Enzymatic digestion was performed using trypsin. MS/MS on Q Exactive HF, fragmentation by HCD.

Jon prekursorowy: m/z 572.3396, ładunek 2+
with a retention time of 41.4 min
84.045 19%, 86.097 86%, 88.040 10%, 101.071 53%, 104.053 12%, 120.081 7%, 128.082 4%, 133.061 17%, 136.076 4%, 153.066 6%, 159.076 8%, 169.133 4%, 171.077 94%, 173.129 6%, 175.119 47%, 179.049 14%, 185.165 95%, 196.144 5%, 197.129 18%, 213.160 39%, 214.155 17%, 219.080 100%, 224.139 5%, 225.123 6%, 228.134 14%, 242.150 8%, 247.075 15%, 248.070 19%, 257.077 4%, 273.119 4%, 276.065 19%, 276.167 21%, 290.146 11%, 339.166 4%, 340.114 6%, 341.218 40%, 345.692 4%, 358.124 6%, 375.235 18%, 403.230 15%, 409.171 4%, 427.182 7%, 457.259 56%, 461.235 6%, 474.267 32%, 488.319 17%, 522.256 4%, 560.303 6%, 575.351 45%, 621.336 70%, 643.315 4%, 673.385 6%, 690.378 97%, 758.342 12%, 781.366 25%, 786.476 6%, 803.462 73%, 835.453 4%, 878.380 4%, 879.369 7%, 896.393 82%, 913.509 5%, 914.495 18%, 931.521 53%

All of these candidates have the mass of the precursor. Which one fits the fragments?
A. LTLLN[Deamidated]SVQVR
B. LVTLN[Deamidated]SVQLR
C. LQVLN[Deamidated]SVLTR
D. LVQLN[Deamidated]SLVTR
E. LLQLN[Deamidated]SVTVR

D. How many b and y ions match? 1 for A, 3 for B, 9 for C, 11 for D and 2 for E.

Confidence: 0.99
Fragment matches:
immonium Q-NH3: 84.05
immonium L/I: 86.10
immonium Q: 101.07
y(1): 175.12
a(2): 185.17
b(2): 213.16
int. QL-CO: 214.16
int. VQ: 228.13
int. QL: 242.15
y(2): 276.17
b(3): 341.22
y(6)++: 345.69
y(3): 375.24
y(8)-H2O++: 457.26
y(4): 488.32
y(5): 575.35
y(6): 690.38
y(7): 803.46
y(8)-H2O: 913.51
y(8)-NH3: 914.50
y(8): 931.52